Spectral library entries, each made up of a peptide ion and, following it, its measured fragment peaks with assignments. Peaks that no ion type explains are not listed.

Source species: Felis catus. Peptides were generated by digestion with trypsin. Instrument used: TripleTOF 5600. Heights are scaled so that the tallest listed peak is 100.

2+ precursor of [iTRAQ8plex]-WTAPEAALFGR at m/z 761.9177
175.1189: 18 "y1", 298.1403: 11 "int APE", 305.2116: 16 "cleaved tag", 463.2921: 11 "a1", 491.2874: 42 "b1", 574.3281: 10 "b2-H2O", 592.3444: 7 "b2", 634.3636: 19 "y6", 645.3656: 9 "b3-H2O", 663.3777: 14 "b3"
860.4549: 46 "y8", 889.4700: 7 "b5", 931.4893: 21 "y9", 1014.5424: 7 "y10-H2O", 1032.5449: 82 "y10", 1522.8229: 100 "prec"
Confidence in the match: 0.99

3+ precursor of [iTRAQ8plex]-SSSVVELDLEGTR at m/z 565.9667
158.0913: 22 "y1-NH3", 175.1190: 64 "y1", 305.2123: 27 "cleaved tag", 316.1656: 10 "y3-NH3", 333.1911: 36 "y3", 392.2425: 22 "b1", 461.2583: 10 "b2-H2O", 462.2343: 28 "y4", 479.2738: 17 "b2", 538.3132: 15 "a3"
548.2936: 100 "b3-H2O", 575.3185: 78 "y5", 637.3859: 22 "a4", 647.3710: 28 "b4-H2O", 665.3794: 64 "b4", 690.3458: 44 "y6", 764.4534: 21 "b5", 803.4358: 36 "y7", 932.4603: 44 "y8", 1031.5255: 11 "y9"
Confidence in the match: 0.99

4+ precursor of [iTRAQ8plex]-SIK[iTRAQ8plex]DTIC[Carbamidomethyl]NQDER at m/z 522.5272
175.1150: 42 "y1", 304.1615: 100 "y2", 392.2397: 80 "b1", 419.1923: 23 "y3", 487.3227: 31 "b2-H2O", 547.2438: 19 "y4", 661.2815: 19 "y5", 821.3316: 56 "y6", 1052.6415: 53 "b4", 1153.6927: 23 "b5"
Confidence in the match: 0.99

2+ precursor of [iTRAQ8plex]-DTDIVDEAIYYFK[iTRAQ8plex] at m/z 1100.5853
136.0760: 7 "imm. Y", 420.2360: 55 "b1", 451.3265: 21 "y1", 521.2953: 6 "b2", 598.3745: 27 "y2", 618.2959: 9 "b3-H2O", 636.3085: 100 "b3", 721.3950: 7 "a4", 749.3904: 51 "b4", 761.4401: 29 "y3"
848.4614: 32 "b5", 924.5265: 21 "y4", 963.5011: 54 "b6", 1037.6060: 10 "y5", 1091.5798: 12 "prec-H2O++", 1092.0571: 6 "prec-NH3++", 1092.5234: 28 "b7", 1092.5580: 12 "prec-NH3++ iso1", 1108.6277: 7 "y6", 1163.5721: 9 "b8"
1237.6676: 16 "y7", 1276.6617: 30 "b9", 1352.6913: 13 "y8", 1439.7118: 24 "b10", 1451.8000: 9 "y9"
Confidence in the match: 0.99